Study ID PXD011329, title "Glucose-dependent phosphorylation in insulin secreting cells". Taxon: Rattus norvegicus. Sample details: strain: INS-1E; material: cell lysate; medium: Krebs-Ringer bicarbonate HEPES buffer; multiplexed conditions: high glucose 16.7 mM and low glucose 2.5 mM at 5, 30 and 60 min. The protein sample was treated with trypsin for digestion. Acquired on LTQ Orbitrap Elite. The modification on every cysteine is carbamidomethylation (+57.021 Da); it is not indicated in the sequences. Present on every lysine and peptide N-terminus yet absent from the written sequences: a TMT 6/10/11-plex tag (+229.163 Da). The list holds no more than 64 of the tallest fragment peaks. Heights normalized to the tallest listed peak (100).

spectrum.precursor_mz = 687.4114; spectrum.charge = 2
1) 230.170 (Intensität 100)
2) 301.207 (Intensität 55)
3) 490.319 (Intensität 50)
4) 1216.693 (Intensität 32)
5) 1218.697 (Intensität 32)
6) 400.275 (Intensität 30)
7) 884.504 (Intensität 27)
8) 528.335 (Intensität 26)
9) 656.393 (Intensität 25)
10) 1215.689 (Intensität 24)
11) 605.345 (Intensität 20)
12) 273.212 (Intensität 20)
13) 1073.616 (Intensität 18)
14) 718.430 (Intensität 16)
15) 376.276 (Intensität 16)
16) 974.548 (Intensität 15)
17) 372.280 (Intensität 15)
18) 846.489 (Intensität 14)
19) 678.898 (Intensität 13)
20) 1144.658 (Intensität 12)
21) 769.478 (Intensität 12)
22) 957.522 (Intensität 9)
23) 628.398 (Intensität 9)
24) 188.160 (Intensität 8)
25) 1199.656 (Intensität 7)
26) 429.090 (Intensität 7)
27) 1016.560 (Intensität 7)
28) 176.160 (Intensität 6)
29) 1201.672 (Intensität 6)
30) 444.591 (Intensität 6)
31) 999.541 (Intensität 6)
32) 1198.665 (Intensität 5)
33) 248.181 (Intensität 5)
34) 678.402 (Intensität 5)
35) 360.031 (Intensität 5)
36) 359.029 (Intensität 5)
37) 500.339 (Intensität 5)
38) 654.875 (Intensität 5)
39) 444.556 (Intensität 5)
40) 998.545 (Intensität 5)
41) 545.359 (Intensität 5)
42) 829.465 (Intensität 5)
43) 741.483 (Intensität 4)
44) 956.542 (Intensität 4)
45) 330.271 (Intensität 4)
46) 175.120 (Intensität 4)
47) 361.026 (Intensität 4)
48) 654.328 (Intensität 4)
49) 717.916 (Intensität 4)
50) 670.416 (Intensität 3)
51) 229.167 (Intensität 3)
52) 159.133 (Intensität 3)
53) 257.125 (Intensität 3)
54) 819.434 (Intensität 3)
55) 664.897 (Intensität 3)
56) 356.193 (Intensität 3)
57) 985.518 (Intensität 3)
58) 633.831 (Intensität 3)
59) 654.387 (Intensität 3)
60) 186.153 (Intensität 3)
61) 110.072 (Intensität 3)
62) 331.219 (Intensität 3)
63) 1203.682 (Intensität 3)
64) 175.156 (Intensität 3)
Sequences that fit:
1. AVQQLDNK [high, 99%]
Chemical formula: C54[13C]8H106N14[15N]2O18
Monoisotopic mass: 1372.8080 Da
Share of listed intensity explained: 69%
Bonds covered: 7 of 7
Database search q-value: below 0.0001
Protein match: UPF0729 protein C18orf32 homolog (B1WC88)
Species: Rattus norvegicus
Peak labels: 376.276 y(1) +K, 490.319 y(2) +N, 605.345 y(3) +D, 718.430 y(4) +L, 846.489 y(5) +Q, 974.548 y(6) +Q, 1073.616 y(7) +V, 301.207 b(1) +A, 400.275 b(2) +V, 528.335 b(3) +Q, 656.393 b(4) +Q, 769.478 b(5) +L, 884.504 b(6) +D, 998.545 b(7) +N, 829.465 y(5)-NH3, 956.542 y(6)-H2O, 957.522 y(6)-NH3, 273.212 a(1), 372.280 a(2), 500.339 a(3), 628.398 a(4), 741.483 a(5), 678.402 parent-H2O 2+, 678.898 parent-NH3 2+, 257.125 internal QQ, 356.193 internal VQQ, 230.170 whole tag, 999.541 b(7) iso1